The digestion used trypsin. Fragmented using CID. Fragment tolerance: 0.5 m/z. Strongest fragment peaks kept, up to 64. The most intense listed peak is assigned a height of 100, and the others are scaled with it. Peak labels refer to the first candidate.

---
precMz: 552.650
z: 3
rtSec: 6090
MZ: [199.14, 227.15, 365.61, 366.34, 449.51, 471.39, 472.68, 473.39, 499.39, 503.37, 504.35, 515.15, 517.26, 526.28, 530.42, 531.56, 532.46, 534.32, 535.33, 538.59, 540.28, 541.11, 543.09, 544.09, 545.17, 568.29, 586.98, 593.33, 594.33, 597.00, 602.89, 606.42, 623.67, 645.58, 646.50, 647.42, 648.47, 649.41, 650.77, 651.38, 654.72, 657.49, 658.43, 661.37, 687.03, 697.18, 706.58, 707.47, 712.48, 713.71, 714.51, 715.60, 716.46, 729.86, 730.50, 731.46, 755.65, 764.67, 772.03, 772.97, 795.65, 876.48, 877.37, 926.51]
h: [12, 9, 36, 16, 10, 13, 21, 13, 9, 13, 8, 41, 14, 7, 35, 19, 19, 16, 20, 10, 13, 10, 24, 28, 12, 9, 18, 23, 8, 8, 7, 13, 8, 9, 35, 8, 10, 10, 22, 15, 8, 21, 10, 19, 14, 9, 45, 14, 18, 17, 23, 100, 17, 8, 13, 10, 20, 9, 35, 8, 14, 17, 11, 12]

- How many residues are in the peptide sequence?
  Residues: 14.

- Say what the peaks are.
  {"y_5": 593.33, "y_6 +H": 730.50, "y_9^2 +DTL": 530.42, "y_10^2 +I": 586.98, "y_12^2 +EK": 715.60, "y_13^2 +L": 772.03, "y_13^3": 515.15, "b_2 +IL": 227.15, "b_6": 712.48, "b_8 +TL": 926.51, "b_11^2 +HLD": 646.50, "b_13^2 +FA": 755.65, "y_12-18^2": 706.58, "a_2": 199.14, "y_6^2 or y_3": 365.61, "y_5+i": 594.33}

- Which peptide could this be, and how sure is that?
  1) ILEKIDTLHLDFAK, 0.99

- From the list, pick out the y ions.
  y5, y6, y9, y10, y12 and y13.